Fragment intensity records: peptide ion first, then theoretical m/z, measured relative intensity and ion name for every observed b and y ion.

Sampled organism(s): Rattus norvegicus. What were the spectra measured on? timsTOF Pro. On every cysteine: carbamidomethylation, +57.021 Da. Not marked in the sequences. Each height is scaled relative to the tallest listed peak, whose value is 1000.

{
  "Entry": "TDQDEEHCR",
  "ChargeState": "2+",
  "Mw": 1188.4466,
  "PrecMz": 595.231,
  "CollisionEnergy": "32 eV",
  "mass_to_charge": [335.150, 472.209, 589.210, 601.251, 718.253, 730.294, 845.321, 855.312, 973.379, 1015.342],
  "rel": [422, 1000, 156, 289, 602, 852, 773, 188, 359, 172],
  "label": ["y2", "y3", "b5", "y4", "b6", "y5", "y6", "b7", "y7", "b8"]
}

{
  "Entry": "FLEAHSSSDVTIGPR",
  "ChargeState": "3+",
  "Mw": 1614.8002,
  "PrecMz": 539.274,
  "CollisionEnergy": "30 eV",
  "mass_to_charge": [272.166, 329.193, 442.277, 487.714, 543.325, 578.291, 613.810, 642.393, 678.331, 734.873, 757.420, 931.484, 974.421, 1073.490, 1174.537],
  "rel": [519, 1000, 443, 802, 500, 585, 660, 604, 576, 623, 472, 85, 415, 773, 217],
  "label": ["y5++", "y3", "y4", "b9++", "y5", "y11++", "y12++", "y6", "y13++", "y14++", "y7", "y9", "b9", "b10", "b11"]
}

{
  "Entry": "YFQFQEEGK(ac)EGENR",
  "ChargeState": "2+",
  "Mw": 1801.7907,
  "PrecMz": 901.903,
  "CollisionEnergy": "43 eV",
  "mass_to_charge": [289.162, 311.139, 439.198, 475.226, 586.266, 604.269, 714.325, 774.374, 831.396, 843.367, 960.438, 972.410, 1029.431, 1089.481, 1199.537, 1217.539, 1364.608, 1492.666],
  "rel": [943, 548, 1000, 541, 492, 734, 613, 476, 621, 234, 355, 605, 202, 476, 323, 564, 395, 73],
  "label": ["y2", "b2", "b3", "y4", "b4", "y5", "b5", "y6", "y7", "b6", "y8", "b7", "b8", "y9", "b9", "y10", "y11", "y12"]
}

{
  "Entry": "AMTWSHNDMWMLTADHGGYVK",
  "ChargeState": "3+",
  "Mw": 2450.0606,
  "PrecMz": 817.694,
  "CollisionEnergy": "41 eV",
  "mass_to_charge": [423.709, 472.190, 474.233, 523.287, 577.244, 630.750, 660.346, 689.335, 752.812, 775.373, 846.410, 937.919, 947.458, 981.435, 993.408, 1060.542, 1074.413, 1074.475, 1124.999, 1191.583, 1260.492, 1377.662, 1391.533],
  "rel": [690, 365, 444, 413, 182, 571, 325, 182, 563, 397, 508, 508, 1000, 675, 437, 333, 214, 254, 389, 421, 428, 238, 167],
  "label": ["y8++", "b8++", "y9++", "y5", "b5", "b10++", "y6", "y12++", "b12++", "y7", "y8", "y16++", "y9", "y17++", "b17++", "y10", "b9", "y18++", "y19++", "y11", "b10", "y12", "b11"]
}

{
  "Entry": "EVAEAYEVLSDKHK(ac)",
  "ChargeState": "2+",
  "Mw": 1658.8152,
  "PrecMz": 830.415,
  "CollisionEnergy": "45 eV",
  "mass_to_charge": [300.155, 429.198, 454.277, 500.235, 569.304, 656.336, 663.298, 769.420, 792.341, 868.489, 891.409, 997.531, 1091.526, 1160.595, 1206.552, 1231.632, 1360.674, 1431.711],
  "rel": [500, 556, 420, 648, 629, 611, 364, 1000, 370, 932, 296, 364, 438, 469, 494, 346, 142, 389],
  "label": ["b3", "b4", "y3", "b5", "y4", "y5", "b6", "y6", "b7", "y7", "b8", "y8", "b10", "y9", "b11", "y10", "y11", "y12"]
}

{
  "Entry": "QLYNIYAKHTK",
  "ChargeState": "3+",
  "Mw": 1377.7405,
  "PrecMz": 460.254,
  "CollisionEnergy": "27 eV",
  "mass_to_charge": [385.219, 430.753, 487.775, 513.314, 519.256, 569.306, 584.352, 616.825, 625.848, 632.340, 747.415, 860.499],
  "rel": [387, 484, 510, 335, 394, 310, 1000, 755, 568, 394, 368, 374],
  "label": ["y3", "y7++", "y8++", "y4", "b4", "y9++", "y5", "b10++", "y10++", "b5", "y6", "y7"]
}

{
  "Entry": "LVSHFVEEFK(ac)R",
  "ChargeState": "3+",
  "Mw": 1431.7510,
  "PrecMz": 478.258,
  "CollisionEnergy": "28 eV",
  "mass_to_charge": [213.160, 345.224, 406.719, 437.251, 471.240, 492.293, 567.291, 584.319, 610.807, 621.336, 660.341, 683.388, 750.378, 812.430, 849.446, 941.473, 996.515],
  "rel": [399, 239, 302, 308, 214, 425, 248, 509, 1000, 531, 343, 214, 780, 173, 465, 129, 377],
  "label": ["b2", "y2", "b7++", "b4", "b8++", "y3", "y8++", "b5", "y9++", "y4", "y10++", "b6", "y5", "b7", "y6", "b8", "y7"]
}

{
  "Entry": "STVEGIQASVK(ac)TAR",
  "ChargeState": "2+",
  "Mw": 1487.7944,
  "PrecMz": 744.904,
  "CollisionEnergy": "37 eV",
  "mass_to_charge": [288.155, 347.204, 417.198, 474.219, 517.309, 587.304, 616.378, 703.410, 715.362, 774.447, 786.399, 902.505, 1015.589, 1072.611, 1201.654],
  "rel": [886, 395, 474, 754, 623, 693, 228, 649, 404, 675, 395, 825, 562, 1000, 412],
  "label": ["b3", "y3", "b4", "b5", "y4", "b6", "y5", "y6", "b7", "y7", "b8", "y8", "y9", "y10", "y11"]
}

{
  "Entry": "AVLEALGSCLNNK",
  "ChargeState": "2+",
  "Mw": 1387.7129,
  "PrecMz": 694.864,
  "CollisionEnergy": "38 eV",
  "mass_to_charge": [284.197, 375.199, 413.239, 484.277, 488.283, 597.361, 648.313, 654.382, 735.345, 741.414, 792.367, 901.445, 905.451, 976.488, 1014.529, 1105.531, 1218.615],
  "rel": [300, 244, 188, 371, 125, 216, 220, 47, 333, 119, 1000, 76, 371, 559, 63, 74, 224],
  "label": ["b3", "y3", "b4", "b5", "y4", "b6", "y5", "b7", "y6", "b8", "y7", "b9", "y8", "y9", "b10", "y10", "y11"]
}

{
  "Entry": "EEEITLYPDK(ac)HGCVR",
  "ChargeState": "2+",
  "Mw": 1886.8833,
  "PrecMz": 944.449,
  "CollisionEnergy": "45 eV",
  "mass_to_charge": [274.187, 388.135, 434.218, 491.239, 501.219, 602.267, 628.298, 715.351, 798.404, 878.414, 913.431, 1010.484, 1173.547, 1286.631, 1387.679, 1397.658],
  "rel": [236, 322, 188, 380, 202, 409, 385, 529, 385, 322, 380, 1000, 202, 212, 173, 101],
  "label": ["y2", "b3", "y3", "y4", "b4", "b5", "y5", "b6", "y6", "b7", "y7", "y8", "y9", "y10", "y11", "b11"]
}

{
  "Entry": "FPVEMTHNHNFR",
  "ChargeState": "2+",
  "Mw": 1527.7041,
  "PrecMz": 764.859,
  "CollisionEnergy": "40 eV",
  "mass_to_charge": [344.197, 436.230, 473.239, 573.289, 687.332, 705.328, 824.391, 842.387, 925.439, 956.429, 1056.479, 1185.522, 1354.600],
  "rel": [480, 378, 771, 1000, 165, 803, 662, 378, 157, 472, 708, 323, 465],
  "label": ["b3", "y3", "b4", "y4", "y5", "b6", "y6", "b7", "y7", "b8", "y8", "y9", "b11"]
}